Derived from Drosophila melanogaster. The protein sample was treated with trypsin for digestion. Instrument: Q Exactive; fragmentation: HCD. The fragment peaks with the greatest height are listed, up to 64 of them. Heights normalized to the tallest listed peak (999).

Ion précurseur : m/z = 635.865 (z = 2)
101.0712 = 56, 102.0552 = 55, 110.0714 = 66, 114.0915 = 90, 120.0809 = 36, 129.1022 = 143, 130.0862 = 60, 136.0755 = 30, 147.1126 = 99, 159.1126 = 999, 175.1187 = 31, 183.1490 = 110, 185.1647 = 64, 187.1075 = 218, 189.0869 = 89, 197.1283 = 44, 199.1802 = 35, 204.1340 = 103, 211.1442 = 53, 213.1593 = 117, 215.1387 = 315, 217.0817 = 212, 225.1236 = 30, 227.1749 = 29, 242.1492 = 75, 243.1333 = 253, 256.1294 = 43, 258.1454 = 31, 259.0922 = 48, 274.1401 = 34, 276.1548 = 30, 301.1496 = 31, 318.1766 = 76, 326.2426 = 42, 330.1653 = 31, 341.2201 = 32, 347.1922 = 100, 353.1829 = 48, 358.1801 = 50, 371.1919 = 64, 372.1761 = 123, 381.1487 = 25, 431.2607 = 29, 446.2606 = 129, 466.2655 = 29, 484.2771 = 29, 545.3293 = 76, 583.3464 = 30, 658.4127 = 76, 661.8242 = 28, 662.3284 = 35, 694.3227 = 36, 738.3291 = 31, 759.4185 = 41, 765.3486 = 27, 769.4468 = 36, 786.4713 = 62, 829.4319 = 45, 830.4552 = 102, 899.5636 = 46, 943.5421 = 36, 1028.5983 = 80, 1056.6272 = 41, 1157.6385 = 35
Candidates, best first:
1) IEELQLVVAEK, 99%
Modified residues: none
Elemental formula: C57H99N13O19
Calculated monoisotopic mass: 1269.7180 Da
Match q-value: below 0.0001
Protein: 26S proteasome regulatory subunit 8 (Rpt6, O18413)
Position in protein: 27-37
Organism: Drosophila melanogaster
Neutral mass: 1269.715 Da
Order not shown by the fragments: none
Assignments:
| m/z | ion |
|---|---|
| 101.07 | immonium Q |
| 102.06 | immonium E |
| 129.10 | y1-H2O |
| 130.09 | y1-NH3 |
| 147.11 | y1 |
| 215.14 | a2 |
| 225.12 | b2-H2O |
| 243.13 | b2 |
| 258.15 | y2-H2O |
| 276.15 | y2 |
| 330.17 | y3-NH3 |
| 341.22 | QLV internal |
| 347.19 | y3 |
| 353.18 | ELQ-H2O internal |
| 371.19 | ELQ internal |
| 372.18 | b3 |
| 446.26 | y4 |
| 484.28 | ELQL internal |
| 545.33 | y5 |
| 658.41 | y6 |
| 769.45 | y7-NH3 |
| 786.47 | y7 |
| 899.56 | y8 |
| 1028.60 | y9 |
| 1157.64 | y10 |